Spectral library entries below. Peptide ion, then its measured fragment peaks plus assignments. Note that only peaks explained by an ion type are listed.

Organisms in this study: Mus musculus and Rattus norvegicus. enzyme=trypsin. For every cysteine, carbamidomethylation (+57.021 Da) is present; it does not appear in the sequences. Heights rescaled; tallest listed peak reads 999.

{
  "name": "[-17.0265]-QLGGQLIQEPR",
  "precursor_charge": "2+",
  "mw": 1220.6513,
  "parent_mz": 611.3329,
  "peaks": {"101.072": [228, "imm Q"], "102.055": [255, "imm E"], "175.119": [249, "y1"], "243.109": [620, "int GGQ"], "254.150": [162, "a3"], "272.172": [995, "y2"], "282.147": [170, "b3"], "311.171": [201, "a4"], "339.165": [293, "b4"], "401.215": [259, "y3"], "467.225": [835, "b5"], "529.275": [777, "y4"], "580.307": [366, "b6"], "642.356": [999, "y5"], "755.444": [725, "y6"]}
}
Est. probability: 99%

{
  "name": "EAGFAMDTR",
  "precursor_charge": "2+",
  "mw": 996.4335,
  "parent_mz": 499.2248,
  "peaks": {"102.055": [84, "a1"], "120.081": [999, "imm F"], "158.093": [85, "y1-NH3"], "173.092": [149, "a2"], "175.119": [148, "y1"], "177.103": [210, "int GF-CO"], "183.077": [206, "b2-H2O"], "205.097": [68, "int GF"], "276.167": [799, "y2"], "387.163": [102, "b4-H2O"], "391.194": [94, "y3"], "522.235": [310, "y4"], "593.271": [549, "y5"], "797.365": [326, "y7"]}
}
Est. probability: 99%

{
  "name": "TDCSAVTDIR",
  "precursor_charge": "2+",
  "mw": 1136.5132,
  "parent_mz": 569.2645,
  "peaks": {"133.043": [374, "imm C(cam)"], "175.119": [341, "y1"], "189.087": [198, "a2"], "217.082": [266, "b2"], "288.203": [999, "y2"], "504.279": [318, "y4"], "603.343": [276, "y5"], "674.375": [502, "y6"], "761.408": [624, "y7"], "921.439": [317, "y8"]}
}
Est. probability: 99%

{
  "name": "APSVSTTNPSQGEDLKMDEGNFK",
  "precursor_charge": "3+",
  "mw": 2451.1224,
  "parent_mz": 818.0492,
  "peaks": {"129.102": [295, "y1-H2O"], "141.102": [457, "a2"], "167.082": [274, "int PS-H2O"], "169.097": [454, "b2"], "185.092": [164, "int PS"], "186.088": [106, "int QG"], "187.072": [104, "int GE"], "238.117": [382, "b3-H2O"], "256.129": [368, "b3"], "266.150": [226, "int PSV-H2O"], "284.160": [126, "int PSV"], "327.203": [250, "a4"], "337.187": [176, "b4-H2O"], "355.202": [98, "b4"], "414.198": [999, "int TTNP"], "442.228": [120, "b5"], "465.244": [147, "y4"], "594.290": [206, "y5"], "709.316": [183, "y6"], "839.385": [136, "y15-NH3 2+"], "840.352": [324, "y7"], "847.883": [869, "y15 2+"], "968.448": [157, "y8"], "1005.954": [212, "y18 2+"], "1040.965": [108, "y19-NH3 2+"], "1049.474": [421, "y19 2+"], "1081.526": [214, "y9"], "1382.621": [279, "y12"]}
}
Est. probability: 99%

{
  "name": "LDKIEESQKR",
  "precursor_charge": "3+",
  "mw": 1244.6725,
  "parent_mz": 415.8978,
  "peaks": {"158.093": [271, "y1-NH3"], "175.119": [815, "y1"], "201.123": [361, "a2"], "229.120": [213, "b2"], "339.205": [325, "b3-H2O"], "472.241": [593, "b8 2+"], "566.802": [168, "y9 2+"], "776.390": [999, "y6"], "889.475": [888, "y7"]}
}
Est. probability: 99%